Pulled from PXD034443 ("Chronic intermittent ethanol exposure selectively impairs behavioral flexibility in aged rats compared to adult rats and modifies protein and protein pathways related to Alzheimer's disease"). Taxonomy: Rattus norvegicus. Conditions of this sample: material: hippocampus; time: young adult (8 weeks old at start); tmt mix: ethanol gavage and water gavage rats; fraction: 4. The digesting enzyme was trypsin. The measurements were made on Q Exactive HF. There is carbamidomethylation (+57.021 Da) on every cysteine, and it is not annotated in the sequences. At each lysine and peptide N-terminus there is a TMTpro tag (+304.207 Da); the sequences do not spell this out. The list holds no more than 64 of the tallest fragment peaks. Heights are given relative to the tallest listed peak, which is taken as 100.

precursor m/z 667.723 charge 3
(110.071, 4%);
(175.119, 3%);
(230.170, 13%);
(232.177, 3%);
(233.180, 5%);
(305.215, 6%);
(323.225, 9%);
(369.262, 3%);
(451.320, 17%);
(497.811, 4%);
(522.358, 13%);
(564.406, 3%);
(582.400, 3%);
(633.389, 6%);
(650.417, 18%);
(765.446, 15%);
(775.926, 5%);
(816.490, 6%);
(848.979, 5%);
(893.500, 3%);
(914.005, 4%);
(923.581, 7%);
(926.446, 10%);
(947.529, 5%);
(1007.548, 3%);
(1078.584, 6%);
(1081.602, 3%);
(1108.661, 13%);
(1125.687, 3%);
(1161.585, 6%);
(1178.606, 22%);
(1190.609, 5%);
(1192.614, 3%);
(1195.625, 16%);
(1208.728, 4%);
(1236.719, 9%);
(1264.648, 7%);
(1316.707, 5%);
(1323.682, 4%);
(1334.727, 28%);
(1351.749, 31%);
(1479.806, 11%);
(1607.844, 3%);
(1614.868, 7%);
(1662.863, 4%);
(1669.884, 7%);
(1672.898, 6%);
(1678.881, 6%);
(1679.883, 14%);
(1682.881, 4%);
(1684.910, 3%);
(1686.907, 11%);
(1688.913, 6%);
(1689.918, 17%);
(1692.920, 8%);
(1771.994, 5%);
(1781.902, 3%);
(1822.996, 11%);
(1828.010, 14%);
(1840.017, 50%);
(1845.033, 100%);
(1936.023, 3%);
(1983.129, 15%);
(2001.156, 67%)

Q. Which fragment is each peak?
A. y1 451.320; y2 522.358; y3 650.417; y4 765.446; y5 893.500; y6 1007.548; y7 1078.584; y9 1264.648; b1^2 369.262; b3 923.581; b4^2 497.811; b5 1108.661; b6 1236.719; b7 1351.749; b8 1479.806; b9^2 775.926; y3-17 633.389; y8-17 1190.609; b7-17 1334.727; a6 1208.728; precursor 2001.156; tag ion 305.215

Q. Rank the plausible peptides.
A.
#1 KGEANQN(deam)QAK [secure]

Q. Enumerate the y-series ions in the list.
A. y1, y2, y3, y4, y5, y6, y7 and y9.

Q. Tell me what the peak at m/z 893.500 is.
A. m/z 893.500, ion y5, the last 5 residues (QNQAK), charge 1+.